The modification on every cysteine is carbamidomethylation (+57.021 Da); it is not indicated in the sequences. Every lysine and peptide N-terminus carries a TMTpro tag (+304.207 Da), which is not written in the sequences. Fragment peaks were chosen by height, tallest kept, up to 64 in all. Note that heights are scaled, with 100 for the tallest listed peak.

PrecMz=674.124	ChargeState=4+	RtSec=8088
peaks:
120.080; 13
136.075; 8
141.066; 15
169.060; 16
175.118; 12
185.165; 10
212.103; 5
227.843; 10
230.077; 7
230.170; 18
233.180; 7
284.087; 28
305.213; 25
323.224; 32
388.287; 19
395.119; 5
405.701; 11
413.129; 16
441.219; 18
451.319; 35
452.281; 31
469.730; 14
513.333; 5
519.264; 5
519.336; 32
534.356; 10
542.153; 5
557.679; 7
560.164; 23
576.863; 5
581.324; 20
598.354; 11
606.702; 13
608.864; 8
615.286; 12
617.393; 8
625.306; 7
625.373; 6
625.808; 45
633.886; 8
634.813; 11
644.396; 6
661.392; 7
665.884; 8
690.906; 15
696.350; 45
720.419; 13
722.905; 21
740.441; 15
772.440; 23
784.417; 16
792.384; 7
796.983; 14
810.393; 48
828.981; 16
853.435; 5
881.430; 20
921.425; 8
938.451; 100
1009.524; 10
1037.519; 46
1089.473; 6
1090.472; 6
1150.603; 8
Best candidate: FEDNAGVIVNNKGEM[Oxidation]K
Confidence: confident, 99%
Formula: C99[13C]21H196N24[15N]6O36S
Calculated monoisotopic mass: 2692.4676 Da
Matched intensity: 58%
Cleavages seen: 14 of 15
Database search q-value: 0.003
Source protein: Large ribosomal subunit protein uL14 (RPL23, P62829)
Location: 98-113
Taxon: Homo sapiens
Observed mass: 2692.467 Da
Cleavage: one end was not made by the enzyme
Order not fixed by the main ion series: G13-E14
Assigned peaks: 938.45 -> b6, 810.39 -> b4, 1037.52 -> b7, 696.35 -> b3, 451.32 -> y1, 452.28 -> b1, 305.21 -> intact tag, 772.44 -> y8^2, 722.91 -> y7^2, 581.32 -> b2, 881.43 -> b5, 784.42 -> y4, 828.98 -> y9^2, 690.91 -> y7-CH4SO^2, 740.44 -> y8-CH4SO^2, 796.98 -> y9-CH4SO^2, 720.42 -> y4-CH4SO, 120.08 -> imm F, 598.35 -> y2, 534.36 -> y2-CH4SO, 1009.52 -> a7, 608.86 -> y5^2, 633.89 -> y6-CH4SO^2, 921.43 -> b6-NH3, 665.88 -> y6^2, 1150.60 -> b8, 661.39 -> NNK internal, 230.08 -> DN internal, 792.38 -> b4-H2O, 853.44 -> a5, 576.86 -> y5-CH4SO^2

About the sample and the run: The analysed material came from Homo sapiens. Enzyme: trypsin. Fragmentation mode: HCD.